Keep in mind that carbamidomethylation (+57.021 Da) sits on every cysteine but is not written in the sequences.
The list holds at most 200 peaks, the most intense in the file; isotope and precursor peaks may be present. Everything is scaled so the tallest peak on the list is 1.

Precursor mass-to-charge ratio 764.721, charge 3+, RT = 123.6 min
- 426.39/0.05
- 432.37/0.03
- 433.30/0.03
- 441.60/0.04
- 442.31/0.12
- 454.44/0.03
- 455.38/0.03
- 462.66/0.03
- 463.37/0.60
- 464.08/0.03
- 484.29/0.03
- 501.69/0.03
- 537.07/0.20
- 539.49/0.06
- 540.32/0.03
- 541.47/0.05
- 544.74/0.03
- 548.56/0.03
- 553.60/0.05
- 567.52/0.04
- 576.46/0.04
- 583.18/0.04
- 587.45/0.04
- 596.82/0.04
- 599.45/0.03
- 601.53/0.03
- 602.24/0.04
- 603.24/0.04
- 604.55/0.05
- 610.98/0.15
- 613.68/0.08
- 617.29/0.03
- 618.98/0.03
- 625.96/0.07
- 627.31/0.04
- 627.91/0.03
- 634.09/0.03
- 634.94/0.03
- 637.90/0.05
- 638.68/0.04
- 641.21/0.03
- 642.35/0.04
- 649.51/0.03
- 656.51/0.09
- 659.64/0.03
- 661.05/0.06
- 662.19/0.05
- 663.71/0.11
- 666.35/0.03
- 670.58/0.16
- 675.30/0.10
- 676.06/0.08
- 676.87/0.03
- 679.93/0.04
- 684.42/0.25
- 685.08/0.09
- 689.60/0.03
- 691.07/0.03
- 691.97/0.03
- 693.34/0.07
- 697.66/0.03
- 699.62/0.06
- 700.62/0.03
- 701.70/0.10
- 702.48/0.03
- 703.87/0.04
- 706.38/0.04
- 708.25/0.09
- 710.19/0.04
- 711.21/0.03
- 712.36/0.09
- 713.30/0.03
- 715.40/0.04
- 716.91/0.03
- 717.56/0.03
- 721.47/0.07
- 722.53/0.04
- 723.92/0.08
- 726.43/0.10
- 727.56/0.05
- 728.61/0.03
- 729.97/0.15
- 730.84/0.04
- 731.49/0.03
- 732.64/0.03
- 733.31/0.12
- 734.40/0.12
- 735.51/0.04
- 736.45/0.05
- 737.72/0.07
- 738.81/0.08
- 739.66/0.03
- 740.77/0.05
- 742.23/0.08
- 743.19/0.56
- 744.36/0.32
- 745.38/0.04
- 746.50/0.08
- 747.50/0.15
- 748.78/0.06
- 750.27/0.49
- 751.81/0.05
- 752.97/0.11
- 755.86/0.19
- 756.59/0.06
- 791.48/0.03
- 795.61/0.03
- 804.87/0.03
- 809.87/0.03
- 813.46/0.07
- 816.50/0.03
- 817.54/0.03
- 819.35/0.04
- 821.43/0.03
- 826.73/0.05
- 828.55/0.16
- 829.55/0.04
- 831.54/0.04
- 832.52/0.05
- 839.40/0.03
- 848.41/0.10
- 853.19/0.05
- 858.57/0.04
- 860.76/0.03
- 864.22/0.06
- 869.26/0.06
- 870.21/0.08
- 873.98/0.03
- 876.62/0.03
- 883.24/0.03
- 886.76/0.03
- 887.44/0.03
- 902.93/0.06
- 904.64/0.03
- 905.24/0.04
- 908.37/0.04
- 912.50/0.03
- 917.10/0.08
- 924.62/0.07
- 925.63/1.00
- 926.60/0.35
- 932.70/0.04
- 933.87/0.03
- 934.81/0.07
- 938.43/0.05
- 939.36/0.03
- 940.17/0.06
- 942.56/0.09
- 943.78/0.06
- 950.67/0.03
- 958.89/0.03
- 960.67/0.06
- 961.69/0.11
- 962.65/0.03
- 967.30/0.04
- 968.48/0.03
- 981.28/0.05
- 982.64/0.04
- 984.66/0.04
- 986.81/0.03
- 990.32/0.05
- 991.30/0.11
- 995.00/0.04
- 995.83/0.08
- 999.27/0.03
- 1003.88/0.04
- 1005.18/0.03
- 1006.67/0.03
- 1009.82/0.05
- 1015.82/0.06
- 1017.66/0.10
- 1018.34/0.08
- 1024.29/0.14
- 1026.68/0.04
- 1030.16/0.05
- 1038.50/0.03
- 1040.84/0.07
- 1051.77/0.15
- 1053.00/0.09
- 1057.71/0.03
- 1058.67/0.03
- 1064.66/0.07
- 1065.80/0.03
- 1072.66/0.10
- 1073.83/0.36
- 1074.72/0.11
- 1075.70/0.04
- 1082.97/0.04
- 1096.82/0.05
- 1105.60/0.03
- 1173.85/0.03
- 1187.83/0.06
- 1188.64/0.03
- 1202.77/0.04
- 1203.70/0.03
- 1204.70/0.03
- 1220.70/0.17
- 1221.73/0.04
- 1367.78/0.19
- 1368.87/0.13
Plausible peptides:
1. EVRDLLSEYDFPGDDVPVVK (0.99)
Formula: C103H158N24O35
Calculated mass: 2291.1321 Da
Matched intensity: 31%
Backbone bonds with an ion: 10 of 19
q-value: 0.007
Protein match: Elongation factor Tu (tuf, P33166)
Residues whose order the peaks leave open: E1-L6, S7-E8, Y9-D10, G13-D14, P17-V18
Peak labels:
* 442.31 = y4
* 541.47 = y5
* 656.51 = y6
* 828.55 = y8
* 925.63 = y9
* 463.37 = y9^2
* 1072.66 = y10
* 537.07 = y10^2
* 726.43 = b6
* 942.56 = b8
* 1220.70 = b10
* 610.98 = b10^2
* 1367.78 = b11
* 684.42 = b11^2
* 733.31 = b12^2
* 1024.29 = b18^2
* 1073.83 = b19^2
* 727.56 = b6+i
* 829.55 = y8+i
* 926.60 = y9+i
* 1221.73 = b10+i
* 1368.87 = b11+i

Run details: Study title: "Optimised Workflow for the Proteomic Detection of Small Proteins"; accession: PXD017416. Material from Bacillus subtilis subsp. subtilis str. 168 was analysed. The sample: strain: 168 trp+; material: cells; extract: Lys-C digest; method: LTQ Orbitrap Elite, CID. Frag. method: CID. Fragment tolerance: 0.5 m/z.